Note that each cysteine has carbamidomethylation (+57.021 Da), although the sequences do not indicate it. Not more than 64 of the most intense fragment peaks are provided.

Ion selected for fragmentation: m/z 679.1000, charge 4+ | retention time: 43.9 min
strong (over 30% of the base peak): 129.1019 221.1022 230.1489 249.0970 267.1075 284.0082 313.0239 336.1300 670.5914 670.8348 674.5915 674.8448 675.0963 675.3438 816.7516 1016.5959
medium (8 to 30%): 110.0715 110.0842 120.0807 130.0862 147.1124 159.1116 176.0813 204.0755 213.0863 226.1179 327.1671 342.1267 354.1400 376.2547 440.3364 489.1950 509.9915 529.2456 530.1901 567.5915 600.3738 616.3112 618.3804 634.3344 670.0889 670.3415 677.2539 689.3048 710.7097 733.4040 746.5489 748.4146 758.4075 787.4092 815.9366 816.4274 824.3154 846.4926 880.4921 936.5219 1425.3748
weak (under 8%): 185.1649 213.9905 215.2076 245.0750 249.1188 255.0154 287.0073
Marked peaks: 110.0715 is imm(H), 120.0807 is imm(F), 129.1019 is y1-18, 130.0862 is y1-17, 147.1124 is y1, 213.0863 is int PD, 230.1489 is int TK, 245.0750 is int DE, 249.0970 is b2-18, 267.1075 is b2, 336.1300 is b3-18, 342.1267 is int PDE, 354.1400 is b3, 376.2547 is y3, 489.1950 is int PDEF, 600.3738 is y5-18, 618.3804 is y5, 674.5915 is p-18^4+, 674.8448 is p-17^4+, 675.0963 is p-17^4+ M+1, 675.3438 is p-17^4+ M+2, 677.2539 is b6-18, 733.4040 is y6, 787.4092 is y20^3+, 815.9366 is y14^2+, 816.4274 is y21^3+, 824.3154 is b7-18, 846.4926 is y7, 936.5219 is y16^2+, 1016.5959 is y9
Matches:
- EHSPDEFIKDEQNKGLIDEITKK, probability 90%
Modifications: none
Error: +3.8 ppm
Explained intensity: 61%
Cleavages seen: 10 of 22
Protein match: N-myc-interactor (NMI, Q13287)
Observed mass: 2712.371 Da
Residues whose order the peaks leave open: E1-H2, P4-F7, I8-K9, D10-K14, G15-L16, E19-I20, T21-K22

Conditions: The sample was taken from Homo sapiens. enzyme=trypsin. The spectra were recorded with HCD fragmentation.